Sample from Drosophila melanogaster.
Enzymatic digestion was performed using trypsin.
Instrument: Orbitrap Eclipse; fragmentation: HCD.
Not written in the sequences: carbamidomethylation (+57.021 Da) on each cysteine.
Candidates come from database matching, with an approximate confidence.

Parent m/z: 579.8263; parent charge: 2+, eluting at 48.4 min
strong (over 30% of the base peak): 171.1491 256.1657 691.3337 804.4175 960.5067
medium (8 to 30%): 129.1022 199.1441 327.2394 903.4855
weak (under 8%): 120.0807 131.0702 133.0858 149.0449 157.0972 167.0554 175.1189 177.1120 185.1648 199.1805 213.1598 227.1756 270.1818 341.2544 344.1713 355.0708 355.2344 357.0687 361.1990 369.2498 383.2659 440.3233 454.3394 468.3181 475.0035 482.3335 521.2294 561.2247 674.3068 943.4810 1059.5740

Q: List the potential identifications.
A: VVGVLLGCWR
Probability correct: 99%

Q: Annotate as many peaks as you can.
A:
y1 175.1189
y2 361.1990
y3 521.2294
y5 691.3337
y6 804.4175
y7 903.4855
y8 960.5067
y9 1059.5740
b2 199.1441
b3 256.1657
b4 355.2344
b5 468.3181
y2-NH3 344.1713
y4-NH3 561.2247
y5-NH3 674.3068
y8-NH3 943.4810
a2 171.1491
a4 327.2394
a5 440.3233
internal VG-CO 129.1022
internal VG 157.0972
internal VL-CO 185.1648
internal LL-CO 199.1805
internal VL 213.1598
internal LL 227.1756
internal GVL 270.1818
internal VGVL 369.2498
internal GVLL 383.2659

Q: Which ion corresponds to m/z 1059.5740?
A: At m/z 1059.5740: y9, corresponding to the last 9 residues (VGVLLGCWR), charge 1+.

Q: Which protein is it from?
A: 26S proteasome non-ATPase regulatory subunit 7 (Rpn8, P26270), residues 37 to 46.

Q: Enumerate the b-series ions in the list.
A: b2, b3, b4 and b5.